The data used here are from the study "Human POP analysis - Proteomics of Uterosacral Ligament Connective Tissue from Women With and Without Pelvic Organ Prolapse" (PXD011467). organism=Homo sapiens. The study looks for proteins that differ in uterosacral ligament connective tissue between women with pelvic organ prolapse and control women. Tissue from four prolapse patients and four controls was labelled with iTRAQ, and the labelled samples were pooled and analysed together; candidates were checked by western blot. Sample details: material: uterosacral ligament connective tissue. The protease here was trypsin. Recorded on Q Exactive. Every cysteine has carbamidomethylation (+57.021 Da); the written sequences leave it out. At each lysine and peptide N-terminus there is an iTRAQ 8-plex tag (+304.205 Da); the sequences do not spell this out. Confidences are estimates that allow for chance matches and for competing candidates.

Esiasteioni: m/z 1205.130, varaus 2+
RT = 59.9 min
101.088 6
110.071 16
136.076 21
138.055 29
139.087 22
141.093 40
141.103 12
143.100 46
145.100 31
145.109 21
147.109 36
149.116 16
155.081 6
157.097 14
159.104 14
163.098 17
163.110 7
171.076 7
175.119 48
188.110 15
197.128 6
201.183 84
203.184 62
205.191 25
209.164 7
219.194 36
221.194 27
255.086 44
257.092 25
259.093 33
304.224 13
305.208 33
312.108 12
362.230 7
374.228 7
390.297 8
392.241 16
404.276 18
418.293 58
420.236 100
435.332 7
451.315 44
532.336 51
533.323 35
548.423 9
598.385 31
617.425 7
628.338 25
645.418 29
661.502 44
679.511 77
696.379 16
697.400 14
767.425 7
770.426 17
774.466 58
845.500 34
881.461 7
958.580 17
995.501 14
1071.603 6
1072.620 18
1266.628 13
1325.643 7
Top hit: LNLEAINYM(ox)AADGDFK
Reliability: firm
Other contenders: none close
PTMs: oxidation on M9
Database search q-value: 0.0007
Source protein: Galectin-1 (LGALS1, P09382)
Taxon: Homo sapiens
Stretches of unproven order: Y8-D12, G13-D14
Ion assignments:
* 418.293 = b1+
* 774.466 = b4+
* 532.336 = b2+
* 451.315 = y1+
* 845.500 = b5+
* 305.208 = cleaved tag
* 598.385 = y2+
* 645.418 = b3+
* 136.076 = Y immonium
* 1072.620 = b7+
* 770.426 = y4+
* 958.580 = b6+
* 696.379 = y3-NH3+
* 390.297 = a1+
* 617.425 = a3+